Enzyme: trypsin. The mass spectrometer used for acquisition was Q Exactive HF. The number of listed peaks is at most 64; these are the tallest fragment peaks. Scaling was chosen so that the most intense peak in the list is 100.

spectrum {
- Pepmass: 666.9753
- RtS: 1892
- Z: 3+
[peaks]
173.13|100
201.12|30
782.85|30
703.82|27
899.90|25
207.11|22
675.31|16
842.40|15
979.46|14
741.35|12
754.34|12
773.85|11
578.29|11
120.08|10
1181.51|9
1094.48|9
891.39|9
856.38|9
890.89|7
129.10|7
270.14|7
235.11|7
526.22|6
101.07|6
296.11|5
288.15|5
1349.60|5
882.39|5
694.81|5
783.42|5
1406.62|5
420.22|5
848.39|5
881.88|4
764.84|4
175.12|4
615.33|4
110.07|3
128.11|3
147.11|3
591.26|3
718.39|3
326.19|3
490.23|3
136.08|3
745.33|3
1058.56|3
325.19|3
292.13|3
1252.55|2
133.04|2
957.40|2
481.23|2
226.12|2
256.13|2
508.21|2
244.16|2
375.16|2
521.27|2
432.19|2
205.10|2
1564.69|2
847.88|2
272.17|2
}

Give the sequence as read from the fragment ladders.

Precursor record: m/z 666.9753 | charge 3+ | neutral mass 1997.904 Da.

y series, C-terminal residue first, counted from water plus a proton (19.018):
y1 175.12: +156.10 = R
y 420.22: +245.10 = perhaps M + N (order unknown)
y 521.27: +101.05 = T
y 578.29: +57.02 = G
y 741.35: +163.06 = Y
y 842.40: +101.05 = T
y 979.46: +137.06 = H
y 1094.48: +115.02 = D
y 1181.51: +87.03 = S
y 1252.55: +71.04 = A
y 1349.60: +97.05 = P
y 1406.62: +57.02 = G
y 1564.69: +158.07 = perhaps A + S, or G + T (order unknown)
Interval from the last y ion to the full peptide (MH+): 434.22 = a stretch that the mass alone does not identify

b ions, from the N-terminus, starting at a proton (1.007):
b2 201.12: +200.11 = perhaps L/I + S, or T + V (order unknown)
b3 288.15: +87.03 = S

Given the precursor mass, the b ion at 288.15 and the y ion at 1564.69 break bonds that are 147.08 apart: F

That gives {200.11}SF{158.07}GPASDHTYGT{245.10}R; these steps do not settle the rest.

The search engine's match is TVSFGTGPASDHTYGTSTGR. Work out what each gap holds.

200.11: TV, 200.116 by calculation
158.07: GT, 158.069 by calculation
245.10: STG, 245.101 by calculation
Whole peptide: calculated 1997.908 Da, measured 1997.904.

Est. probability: 0.99
Peak identities: imm. H (110.07); imm. F (120.08); imm. Y (136.08); a2 (173.13); y1 (175.12); b2 (201.12); internal FG (205.10); internal SF-28 (207.11); internal GPA (226.12); internal SF (235.11); internal TGP (256.13); b3-18 (270.14); b3 (288.15); internal SFG (292.13); y4 (420.22); y9-18^2 (481.23); y9^2 (490.23); internal PASDH (508.21); y5 (521.27); y6 (578.29); y11^2 (591.26); y13^2 (675.31); y14-18^2 (694.81); y14^2 (703.82); y7 (741.35); y15-18^2 (745.33); y15^2 (754.34); y16-18^2 (773.85); y16^2 (782.85); y8 (842.40); y17^2 (856.38); y18-18^2 (890.89); y18-17^2 (891.39); y18^2 (899.90); y9 (979.46); y10 (1094.48); y11 (1181.51); y12 (1252.55); y13 (1349.60); y14 (1406.62); y16 (1564.69)